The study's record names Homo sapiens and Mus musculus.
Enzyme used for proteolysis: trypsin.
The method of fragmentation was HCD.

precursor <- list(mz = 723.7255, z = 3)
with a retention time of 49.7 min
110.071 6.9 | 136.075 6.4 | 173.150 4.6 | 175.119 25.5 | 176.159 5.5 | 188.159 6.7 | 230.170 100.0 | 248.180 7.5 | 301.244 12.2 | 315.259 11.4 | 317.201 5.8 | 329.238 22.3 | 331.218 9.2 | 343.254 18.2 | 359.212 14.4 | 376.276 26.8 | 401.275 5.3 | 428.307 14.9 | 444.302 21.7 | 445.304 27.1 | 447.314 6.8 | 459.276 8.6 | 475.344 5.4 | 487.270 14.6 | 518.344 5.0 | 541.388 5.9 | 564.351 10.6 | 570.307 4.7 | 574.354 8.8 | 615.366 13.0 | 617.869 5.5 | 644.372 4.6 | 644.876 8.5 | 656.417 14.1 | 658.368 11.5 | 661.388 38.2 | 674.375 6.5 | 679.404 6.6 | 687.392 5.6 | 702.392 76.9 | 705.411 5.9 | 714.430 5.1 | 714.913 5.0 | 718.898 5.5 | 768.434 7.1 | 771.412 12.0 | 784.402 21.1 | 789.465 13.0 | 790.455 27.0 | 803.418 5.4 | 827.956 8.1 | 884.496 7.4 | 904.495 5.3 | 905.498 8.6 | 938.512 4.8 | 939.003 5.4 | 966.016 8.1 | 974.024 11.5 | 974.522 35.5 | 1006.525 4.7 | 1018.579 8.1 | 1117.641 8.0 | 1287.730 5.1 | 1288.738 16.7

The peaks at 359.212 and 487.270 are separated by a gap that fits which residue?
Taking the difference yields 128.058, in agreement with glutamine (Q), residue mass 128.059.

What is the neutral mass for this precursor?
A neutral mass of 2168.155 Da follows from (m/z − 1.00728) × 3.

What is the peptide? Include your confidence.
(+229.16)-EQM(+15.99)VDSSK(+229.16)PELLYR, 0.99

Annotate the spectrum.
230.17 intact tag
702.39 parent-CH4SO+++
661.39 y9++
175.12 y1
784.40 b5-CH4SO
487.27 b2
359.21 b1
564.35 y4
331.22 a1
574.35 y7++
459.28 a2
768.43 y11++
136.08 imm Y
718.90 y10++
617.87 y8++
803.42 b10++
570.31 b3-CH4SO

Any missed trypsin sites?
No site was missed.